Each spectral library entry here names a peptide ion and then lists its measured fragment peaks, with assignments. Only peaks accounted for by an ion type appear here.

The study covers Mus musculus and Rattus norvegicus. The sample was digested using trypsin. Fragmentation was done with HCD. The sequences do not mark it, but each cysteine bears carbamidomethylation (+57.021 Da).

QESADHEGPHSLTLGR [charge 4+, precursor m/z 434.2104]
102.055 / 16.3% "E immonium"
110.071 / 100.0% "H immonium"
158.092 / 16.1% "y1-NH3+"
175.119 / 47.1% "y1+"
232.139 / 22.2% "y2+"
241.081 / 21.7% "b2-NH3+"
325.629 / 13.8% "b6-H2O++"
345.224 / 27.0% "y3+"
401.876 / 10.1% "y11+++"
418.662 / 11.8% "b8-H2O++"
446.271 / 62.7% "y4+"
463.903 / 13.3% "y13+++"
469.265 / 13.5% "y9++"
492.910 / 20.2% "y14+++"
513.196 / 15.9% "b5-H2O+"
524.779 / 16.8% "y10-H2O++"
533.782 / 15.2% "y10++"
559.354 / 39.5% "y5+"
646.385 / 59.9% "y6+"
Confidence in the match: confident, 99%

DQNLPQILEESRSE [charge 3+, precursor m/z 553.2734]
101.071 / 12.2% "Q immonium"
102.055 / 8.5% "E immonium"
198.123 / 5.9% "int PQ-CO"
199.181 / 8.7% "int IL-CO"
200.138 / 7.4% "int NL-CO"
211.144 / 4.1% "int LP"
215.139 / 12.3% "int LE-CO"
226.118 / 37.4% "int PQ"
227.066 / 5.5% "b2-NH3+"
227.175 / 4.6% "int IL"
228.134 / 4.3% "int NL"
235.092 / 7.7% "y2+"
243.132 / 8.7% "int LE"
244.092 / 36.5% "b2+"
339.202 / 21.9% "int LPQ"
341.108 / 5.0% "b3-NH3+"
358.134 / 47.0% "b3+"
391.191 / 5.1% "y3+"
443.226 / 14.3% "a4+"
452.285 / 4.4% "int LPQI"
471.218 / 52.0% "b4+"
478.225 / 44.4% "y4+"
568.267 / 6.9% "b5+"
585.784 / 4.8% "y10-NH3++"
589.259 / 8.1% "y5-H2O+"
594.294 / 4.7% "y10++"
607.267 / 52.4% "y5+"
679.306 / 5.3% "b6-NH3+"
696.330 / 23.6% "b6+"
718.294 / 13.4% "y6-H2O+"
736.308 / 100.0% "y6+"
781.414 / 5.1% "a7+"
792.390 / 7.2% "b7-NH3+"
809.414 / 16.9% "b7+"
849.392 / 60.1% "y7+"
962.477 / 23.4% "y8+"
Confidence in the match: confident, 99%